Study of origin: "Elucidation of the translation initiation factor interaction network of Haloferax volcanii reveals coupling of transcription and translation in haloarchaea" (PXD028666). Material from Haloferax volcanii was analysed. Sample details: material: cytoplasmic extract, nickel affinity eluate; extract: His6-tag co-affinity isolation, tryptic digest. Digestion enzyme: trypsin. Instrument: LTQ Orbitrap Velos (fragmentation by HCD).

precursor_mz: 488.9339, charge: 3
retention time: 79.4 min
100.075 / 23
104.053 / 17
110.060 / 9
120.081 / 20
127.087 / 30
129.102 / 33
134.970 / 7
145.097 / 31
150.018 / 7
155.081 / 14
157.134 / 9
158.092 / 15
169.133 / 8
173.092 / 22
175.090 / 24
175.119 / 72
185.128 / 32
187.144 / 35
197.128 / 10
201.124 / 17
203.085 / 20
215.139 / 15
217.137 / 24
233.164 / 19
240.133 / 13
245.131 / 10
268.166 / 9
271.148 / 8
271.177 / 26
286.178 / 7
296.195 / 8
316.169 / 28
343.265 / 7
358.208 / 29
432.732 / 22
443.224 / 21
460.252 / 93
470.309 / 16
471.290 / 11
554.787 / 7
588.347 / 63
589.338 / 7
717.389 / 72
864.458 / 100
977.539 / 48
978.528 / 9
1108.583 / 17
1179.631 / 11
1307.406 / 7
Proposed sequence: ATLAMLFEKPSTR
Match confidence: secure
Lower-ranked matches: nothing close
Modifications: none | Formula: C65H109N17O19S | Error: -0.5 ppm | Bonds covered: 9 of 12 | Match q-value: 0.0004 | Protein match: Ornithine carbamoyltransferase (argF, A0A8T5C211) | Location: 40-52
Fragment annotation:
y(1) 175.119
y(4) 460.252
y(5) 588.347
y(6) 717.389
y(7) 864.458
y(7)++ 432.732
y(8) 977.539
y(9) 1108.583
y(10) 1179.631
b(2) 173.092
b(3) 286.178
y(1)-NH3 158.092
y(4)-NH3 443.224
b(2)-H2O 155.081
b(3)-H2O 268.166
a(2) 145.097
internal LA-CO 157.134
internal AM-CO 175.090
internal LA 185.128
internal TL-CO 187.144
internal TL-H2O 197.128
internal AM 203.085
internal TL 215.139
internal ML-CO 217.137
internal ML 245.131
internal LAM 316.169
Imm-M 104.053
Imm-F 120.081